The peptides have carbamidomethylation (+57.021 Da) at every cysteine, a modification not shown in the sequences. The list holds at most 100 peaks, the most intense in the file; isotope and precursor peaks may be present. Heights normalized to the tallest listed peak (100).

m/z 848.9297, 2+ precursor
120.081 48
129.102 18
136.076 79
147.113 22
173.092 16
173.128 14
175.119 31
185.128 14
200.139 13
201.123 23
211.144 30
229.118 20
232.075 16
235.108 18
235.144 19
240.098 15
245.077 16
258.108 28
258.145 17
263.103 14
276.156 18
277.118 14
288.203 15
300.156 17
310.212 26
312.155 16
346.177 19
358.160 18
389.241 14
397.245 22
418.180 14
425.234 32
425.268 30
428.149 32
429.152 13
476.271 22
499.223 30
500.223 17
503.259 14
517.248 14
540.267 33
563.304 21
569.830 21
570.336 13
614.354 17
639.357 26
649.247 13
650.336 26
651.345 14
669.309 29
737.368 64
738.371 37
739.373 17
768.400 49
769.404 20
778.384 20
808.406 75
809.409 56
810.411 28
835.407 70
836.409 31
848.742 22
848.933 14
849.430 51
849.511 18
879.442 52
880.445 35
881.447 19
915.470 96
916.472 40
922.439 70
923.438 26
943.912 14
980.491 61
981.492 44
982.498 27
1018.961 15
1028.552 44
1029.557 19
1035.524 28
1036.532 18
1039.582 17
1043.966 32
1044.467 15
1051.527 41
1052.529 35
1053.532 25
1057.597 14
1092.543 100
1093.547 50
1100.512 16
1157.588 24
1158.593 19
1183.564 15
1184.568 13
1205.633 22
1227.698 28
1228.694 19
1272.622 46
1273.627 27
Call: [-17.0265]-QSLLDELFEVDHIR, 0.99
Formula: C76H117N19O25
Precursor error: -1.2 ppm
Share of listed intensity explained: 18%
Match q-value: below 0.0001
Source protein: Sterol O-acyltransferase 1 (Soat1, Q61263)
Organism: Mus musculus
Neutral mass: 1695.845 Da
Residues the ladder does not order: Q1-L3, L4-D5, V10-H12
Fragment matches: 120.081 imm F; 175.119 y1; 288.203 y2; 312.155 b3; 358.160 internal-LDE; 540.267 b5; 639.357 y5; 669.309 b6; 768.400 y6; 769.404 y6 iso1; 848.933 prec(2+); 915.470 y7; 916.472 y7 iso1; 1028.552 y8; 1029.557 y8 iso1

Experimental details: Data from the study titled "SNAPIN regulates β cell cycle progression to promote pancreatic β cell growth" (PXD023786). Organism: Mus musculus. The study asks how SNAPIN promotes pancreatic beta cell growth. Flag-tagged SNAPIN or an empty vector was expressed in mouse Min6 beta cells and immunoprecipitated with Flag beads in triplicate, and the bound proteins were identified by LC-MS/MS to find SNAPIN-interacting proteins. The sample: strain: Min6; material: pancreatic beta cell line cells; treatment: anti-Flag pull-down; extract: Flag immunoprecipitation eluate. Proteins were subjected to digestion with trypsin. Instrument: Orbitrap Fusion Lumos (fragmentation by HCD).